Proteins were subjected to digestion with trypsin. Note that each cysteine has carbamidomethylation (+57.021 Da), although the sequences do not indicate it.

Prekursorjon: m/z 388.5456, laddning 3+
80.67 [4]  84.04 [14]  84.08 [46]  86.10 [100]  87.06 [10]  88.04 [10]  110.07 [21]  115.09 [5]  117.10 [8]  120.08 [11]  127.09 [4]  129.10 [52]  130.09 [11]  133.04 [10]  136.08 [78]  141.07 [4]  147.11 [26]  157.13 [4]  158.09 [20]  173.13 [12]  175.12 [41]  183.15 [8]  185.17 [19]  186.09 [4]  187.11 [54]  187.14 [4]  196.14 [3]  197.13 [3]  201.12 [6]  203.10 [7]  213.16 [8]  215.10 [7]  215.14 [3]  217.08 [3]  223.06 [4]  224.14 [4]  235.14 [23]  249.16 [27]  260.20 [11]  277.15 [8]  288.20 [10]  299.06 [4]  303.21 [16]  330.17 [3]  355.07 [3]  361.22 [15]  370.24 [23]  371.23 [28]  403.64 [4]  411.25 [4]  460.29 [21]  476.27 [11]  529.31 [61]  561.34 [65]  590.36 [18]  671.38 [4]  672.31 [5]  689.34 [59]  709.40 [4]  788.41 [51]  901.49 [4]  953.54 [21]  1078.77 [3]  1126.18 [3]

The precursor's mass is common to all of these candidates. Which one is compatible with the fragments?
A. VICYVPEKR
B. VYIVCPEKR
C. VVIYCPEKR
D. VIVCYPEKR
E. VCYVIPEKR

Select B (VYIVCPEKR).

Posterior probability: 99%
Peak annotations: 175.12 -> y1, 303.21 -> y2, 529.31 -> y4, 689.34 -> y5, 788.41 -> y6, 901.49 -> y7, 158.09 -> y1-NH3, 672.31 -> y5-NH3, 235.14 -> a2, 185.17 -> int IV-CO, 213.16 -> int IV, 249.16 -> int YI-CO, 277.15 -> int YI, 84.04 -> immonium E-H2O, 84.08 -> immonium K-NH3, 86.10 -> immonium L/I, 133.04 -> immonium C(cam), 136.08 -> immonium Y